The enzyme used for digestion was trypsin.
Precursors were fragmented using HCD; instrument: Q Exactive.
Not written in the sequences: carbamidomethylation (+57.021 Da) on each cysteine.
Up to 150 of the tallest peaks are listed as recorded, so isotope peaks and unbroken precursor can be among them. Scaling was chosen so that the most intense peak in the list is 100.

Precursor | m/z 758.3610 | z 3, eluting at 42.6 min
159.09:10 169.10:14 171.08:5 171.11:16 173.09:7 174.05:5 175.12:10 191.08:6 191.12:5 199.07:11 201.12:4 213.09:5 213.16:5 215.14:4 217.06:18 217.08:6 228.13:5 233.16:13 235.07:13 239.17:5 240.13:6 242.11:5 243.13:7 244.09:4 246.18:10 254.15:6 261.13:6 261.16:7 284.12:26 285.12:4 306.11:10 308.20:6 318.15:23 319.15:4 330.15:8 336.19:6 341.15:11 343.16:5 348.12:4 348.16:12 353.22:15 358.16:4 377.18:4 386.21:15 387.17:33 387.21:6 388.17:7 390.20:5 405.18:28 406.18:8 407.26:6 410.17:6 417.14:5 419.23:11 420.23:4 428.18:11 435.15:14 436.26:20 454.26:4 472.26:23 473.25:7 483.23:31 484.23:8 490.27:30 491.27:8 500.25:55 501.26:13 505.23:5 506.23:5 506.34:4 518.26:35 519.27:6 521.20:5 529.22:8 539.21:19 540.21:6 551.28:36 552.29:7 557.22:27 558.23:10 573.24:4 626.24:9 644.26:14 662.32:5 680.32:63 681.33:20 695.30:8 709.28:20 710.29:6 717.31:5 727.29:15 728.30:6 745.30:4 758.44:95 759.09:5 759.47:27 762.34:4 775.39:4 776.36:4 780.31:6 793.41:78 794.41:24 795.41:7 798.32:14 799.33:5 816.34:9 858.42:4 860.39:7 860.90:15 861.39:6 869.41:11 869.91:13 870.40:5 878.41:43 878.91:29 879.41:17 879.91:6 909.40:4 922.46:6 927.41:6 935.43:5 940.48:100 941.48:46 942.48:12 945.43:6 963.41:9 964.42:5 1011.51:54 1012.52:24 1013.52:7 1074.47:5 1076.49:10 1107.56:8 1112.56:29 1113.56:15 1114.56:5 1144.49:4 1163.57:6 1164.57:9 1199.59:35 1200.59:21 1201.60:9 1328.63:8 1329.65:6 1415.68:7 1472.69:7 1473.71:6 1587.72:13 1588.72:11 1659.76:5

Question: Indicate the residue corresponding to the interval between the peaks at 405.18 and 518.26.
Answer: With a residue mass of 113.08, leucine or isoleucine (L/I) matches the gap of 113.08.

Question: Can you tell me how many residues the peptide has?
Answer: A total of 21 residues.

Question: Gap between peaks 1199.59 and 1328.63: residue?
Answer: Here the gap is 129.04, a match for glutamate (E) with its residue mass of 129.04.

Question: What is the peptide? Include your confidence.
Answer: GLM[+15.9949]SLPADGSESTAFIEDW[+3.9949]VK, good, 90%

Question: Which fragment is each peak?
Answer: 159.09 [imm(W)], 169.10 [int. PA], 171.11 [b2], 173.09 [int. TA], 199.07 [int. SE-H2O], 201.12 [int. SL], 215.14 [int. IE-CO], 217.06 [int. M[+15.9949]S-H2O], 217.08 [int. SE], 233.16 [int. FI-CO], 235.07 [int. M[+15.9949]S], 243.13 [int. IE], 244.09 [int. ADG], 246.18 [y2], 254.15 [b3-CH4SO], 261.13 [int. LM[+15.9949]], 261.16 [int. FI], 284.12 [int. PAD], 306.11 [int. DW[+3.9949]], 318.15 [b3], 319.15 [b3 13C], 330.15 [int. LM[+15.9949]S-H2O], 341.15 [int. PADG], 348.16 [int. LM[+15.9949]S], 358.16 [int. IED], 377.18 [a4], 387.17 [b4-H2O], 388.17 [b4-H2O 13C], 390.20 [int. FIE], 405.18 [b4], 406.18 [b4 13C], 417.14 [int. EDW[+3.9949]-H2O], 419.23 [y3-NH3], 420.23 [y3-NH3 13C], 428.18 [int. PADGS], 435.15 [int. EDW[+3.9949]], 436.26 [y3], 454.26 [b5-CH4SO], 490.27 [a5], 491.27 [a5 13C], 500.25 [b5-H2O], 501.26 [b5-H2O 13C], 505.23 [int. FIED], 518.26 [b5], 519.27 [b5 13C], 551.28 [y4], 557.22 [int. PADGSE], 662.32 [y5-H2O], 680.32 [y5], 681.33 [y5 13C], 793.41 [y6], 794.41 [y6 13C], 869.41 [y16-H2O++], 869.91 [y16-H2O++ 13C], 870.40 [y16-H2O++ 13C2], 878.41 [y16++], 878.91 [y16++ 13C], 879.41 [y16++ 13C2], 879.91 [y16++ 13C3], 922.46 [y7-H2O], 940.48 [y7], 941.48 [y7 13C], 942.48 [y7 13C2], 945.43 [b10], 1011.51 [y8], 1012.52 [y8 13C], 1013.52 [y8 13C2], 1074.47 [b11], 1112.56 [y9], 1199.59 [y10], 1200.59 [y10 13C], 1328.63 [y11], 1415.68 [y12], 1472.69 [y13], 1587.72 [y14], 1588.72 [y14 13C]

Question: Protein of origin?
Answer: Carbonic anhydrase, chloroplastic (P27141, Nicotiana tabacum), residues 220 to 240; the same sequence is also encoded elsewhere (other genes: 6).

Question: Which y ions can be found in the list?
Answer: y2, y3, y4, y5, y6, y7, y8, y9, y10, y11, y12, y13, y14 and y16.

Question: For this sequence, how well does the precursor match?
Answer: Computed m/z 758.3596, giving +1.9 ppm error.

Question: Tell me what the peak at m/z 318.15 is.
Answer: m/z 318.15: b3, the first 3 residues (GLM), charge 1+.